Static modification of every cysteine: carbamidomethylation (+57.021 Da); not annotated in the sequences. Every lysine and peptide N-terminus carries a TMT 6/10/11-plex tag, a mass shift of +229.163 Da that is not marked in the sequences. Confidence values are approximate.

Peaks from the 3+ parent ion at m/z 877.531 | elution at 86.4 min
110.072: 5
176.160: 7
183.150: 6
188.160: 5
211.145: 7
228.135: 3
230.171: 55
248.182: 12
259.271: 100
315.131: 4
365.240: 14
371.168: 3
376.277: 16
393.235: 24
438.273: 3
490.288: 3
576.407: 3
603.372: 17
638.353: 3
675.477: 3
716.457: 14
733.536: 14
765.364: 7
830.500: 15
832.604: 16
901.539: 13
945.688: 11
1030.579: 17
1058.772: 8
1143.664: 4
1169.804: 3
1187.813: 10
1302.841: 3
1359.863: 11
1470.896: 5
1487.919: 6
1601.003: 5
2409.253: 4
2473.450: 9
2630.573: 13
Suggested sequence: YPLLNAEIQGDELIVKK
Confidence: 0.99
Modifications: only the fixed ones
Molecular formula: C113[13C]12H207N24[15N]3O33
Intensity explained: 67%
Backbone bonds with an ion: 16 of 16
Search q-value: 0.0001
Source protein: Dihydrolipoyllysine-residue succinyltransferase component of 2-oxoglutarate dehydrogenase complex (odhB, P16263)
Location: 260-276
Taxon: Bacillus subtilis
Observed mass: 2629.571 Da
Interpreted peaks:
  376.277 y1+
  733.536 y2+
  832.604 y3+
  945.688 y4+
  1058.772 y5+
  1187.813 y6+
  1302.841 y7+
  1359.863 y8+
  1487.919 y9+
  1601.003 y10+
  393.235 b1+
  490.288 b2+
  603.372 b3+
  716.457 b4+
  830.500 b5+
  901.539 b6+
  1030.579 b7+
  1143.664 b8+
  1169.804 y6-H2O+
  1470.896 y9-NH3+
  365.240 a1+
  2630.573 p+
  183.150 internal-PL-CO
  211.145 internal-PL
  228.135 internal-LN
  315.131 internal-NAE
  438.273 internal-PLLN
  638.353 internal-PLLNAE
  230.171 cleaved tag

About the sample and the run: Sample origin: Bacillus subtilis PY79. Conditions of this sample: strain: PY79; material: mature spores; extract: high pH reversed-phase peptide fraction; fraction: 5. Protease for the digest: trypsin. Run on Orbitrap Fusion.